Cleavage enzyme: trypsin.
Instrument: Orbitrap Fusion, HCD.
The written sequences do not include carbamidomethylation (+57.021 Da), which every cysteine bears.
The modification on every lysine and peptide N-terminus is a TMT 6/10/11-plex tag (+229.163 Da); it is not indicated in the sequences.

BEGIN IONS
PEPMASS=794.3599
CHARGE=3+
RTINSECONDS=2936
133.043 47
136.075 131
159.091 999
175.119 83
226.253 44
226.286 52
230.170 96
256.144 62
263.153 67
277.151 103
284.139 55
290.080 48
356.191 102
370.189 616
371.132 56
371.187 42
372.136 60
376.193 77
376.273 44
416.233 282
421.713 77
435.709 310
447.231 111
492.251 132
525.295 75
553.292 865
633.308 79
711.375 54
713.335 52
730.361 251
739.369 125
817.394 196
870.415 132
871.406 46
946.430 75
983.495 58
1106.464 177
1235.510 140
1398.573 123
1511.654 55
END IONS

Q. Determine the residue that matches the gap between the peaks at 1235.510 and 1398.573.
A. Peak-to-peak difference 163.063; matches tyrosine (Y), residue mass 163.063.

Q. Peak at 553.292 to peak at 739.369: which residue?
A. The step is 186.077; tryptophan (W) has residue mass 186.079 and matches it.

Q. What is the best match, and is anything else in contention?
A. ADHWMLYECESPWAGGSR, high

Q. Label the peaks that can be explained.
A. immonium C(cam) at 133.043, immonium Y at 136.075, immonium W at 159.091, y1 at 175.119, intact tag at 230.170, internal PW-CO at 256.144, b3 2+ at 277.151, internal PW at 284.139, internal EC at 290.080, b4 2+ at 370.189, y4 at 376.193, b2 at 416.233, b5 2+ at 435.709, y5 at 447.231, b6 2+ at 492.251, a3 at 525.295, b3 at 553.292, y6 at 633.308, a4 at 711.375, y7-NH3 at 713.335, y7 at 730.361, b4 at 739.369, y8 at 817.394, b5 at 870.415, y9 at 946.430, b6 at 983.495, y10 at 1106.464, y11 at 1235.510, y12 at 1398.573, y13 at 1511.654